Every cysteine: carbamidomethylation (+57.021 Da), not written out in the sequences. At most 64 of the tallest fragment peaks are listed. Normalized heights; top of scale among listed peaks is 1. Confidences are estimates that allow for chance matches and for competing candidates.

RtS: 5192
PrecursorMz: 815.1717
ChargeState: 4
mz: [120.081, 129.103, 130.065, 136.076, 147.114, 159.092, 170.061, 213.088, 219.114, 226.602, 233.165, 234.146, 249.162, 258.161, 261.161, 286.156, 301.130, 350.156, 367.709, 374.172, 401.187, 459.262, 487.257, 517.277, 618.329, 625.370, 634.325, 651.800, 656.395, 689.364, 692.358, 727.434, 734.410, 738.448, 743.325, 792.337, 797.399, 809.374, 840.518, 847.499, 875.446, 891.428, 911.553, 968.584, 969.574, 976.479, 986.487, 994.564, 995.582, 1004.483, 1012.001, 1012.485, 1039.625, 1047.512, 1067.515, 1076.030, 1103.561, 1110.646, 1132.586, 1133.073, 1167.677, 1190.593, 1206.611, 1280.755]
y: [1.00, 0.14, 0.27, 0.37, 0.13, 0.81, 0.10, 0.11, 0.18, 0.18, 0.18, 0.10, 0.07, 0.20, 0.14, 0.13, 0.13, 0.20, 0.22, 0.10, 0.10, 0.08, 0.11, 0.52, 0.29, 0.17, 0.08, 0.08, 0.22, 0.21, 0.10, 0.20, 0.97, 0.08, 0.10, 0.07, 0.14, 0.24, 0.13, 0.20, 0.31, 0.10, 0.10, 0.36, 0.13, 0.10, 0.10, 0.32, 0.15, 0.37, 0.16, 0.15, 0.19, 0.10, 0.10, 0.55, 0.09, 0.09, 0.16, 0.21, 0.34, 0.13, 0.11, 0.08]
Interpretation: WNVQAEIVHCRWAMLGAAGIFIPEFLTK
Confidence in the match: fairly high
Modified residues: only the fixed ones | Molecular formula: C152H229N39O37S2 | Theoretical neutral mass: 3256.6678 Da | Precursor error: -3.1 ppm | Explained intensity: 39% | Bond coverage: 10 of 27 | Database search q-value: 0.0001 | Order not fixed by the main ion series: W1-N2, V3-M14, L15-G16, P23-T27
Annotation:
  147.114 y1
  734.410 y6
  367.709 y6^2
  847.499 y7
  994.564 y8
  301.130 b2
  891.428 b14^2
  976.479 b16^2
  1012.001 b17^2
  1047.512 b18^2
  1076.030 b19^2
  129.103 y1-H2O
  1067.515 b19-NH3^2
  374.172 PEF internal
  487.257 FIPE internal
  120.081 immonium F
  159.092 immonium W

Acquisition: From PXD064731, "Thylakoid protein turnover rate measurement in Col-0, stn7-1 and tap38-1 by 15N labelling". Derived from Arabidopsis thaliana. The sample: strain: Col-0; genotype: wild type; treatment: 15N metabolic labelling. For digestion, trypsin was used. Fragmentation by HCD; spectra measured on Orbitrap Exploris 240.